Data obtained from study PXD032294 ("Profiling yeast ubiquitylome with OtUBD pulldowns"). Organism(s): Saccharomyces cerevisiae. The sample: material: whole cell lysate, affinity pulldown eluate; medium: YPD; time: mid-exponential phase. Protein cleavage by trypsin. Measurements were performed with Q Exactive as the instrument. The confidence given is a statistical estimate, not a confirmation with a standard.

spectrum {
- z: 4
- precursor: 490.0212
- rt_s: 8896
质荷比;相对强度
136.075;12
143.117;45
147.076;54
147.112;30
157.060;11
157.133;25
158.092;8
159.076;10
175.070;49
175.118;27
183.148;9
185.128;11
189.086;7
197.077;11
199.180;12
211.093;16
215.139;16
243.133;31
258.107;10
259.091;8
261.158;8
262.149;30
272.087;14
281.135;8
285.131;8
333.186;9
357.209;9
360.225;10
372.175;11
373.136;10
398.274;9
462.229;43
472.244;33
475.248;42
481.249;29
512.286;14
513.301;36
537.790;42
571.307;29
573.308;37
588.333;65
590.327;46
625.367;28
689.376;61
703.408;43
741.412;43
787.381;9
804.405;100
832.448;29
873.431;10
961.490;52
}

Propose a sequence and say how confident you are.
{"GIKVDLDAAIEELKEASR": "99%"}

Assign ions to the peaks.
143.117: a2
157.133: internal AI-CO
158.092: y1-NH3
159.076: internal AS
175.118: y1
185.128: internal AI
215.139: internal IE-CO
243.133: internal IE
258.107: internal DAA
259.091: internal EE
262.149: y2
333.186: y3
372.175: internal IEE
398.274: b4
462.229: y4
472.244: y8-H2O++
481.249: y8++
513.301: b5
537.790: y9++
573.308: y10++
590.327: y5
703.408: y6
741.412: b7
832.448: y7
961.490: y8

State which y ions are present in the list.
y1, y2, y3, y4, y5, y6, y7, y8, y9 and y10.

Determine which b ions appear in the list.
b4, b5 and b7.

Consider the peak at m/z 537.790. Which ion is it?
The peak at m/z 537.790 belongs to y9++, i.e. the last 9 residues (IEELKEASR), charge 2+.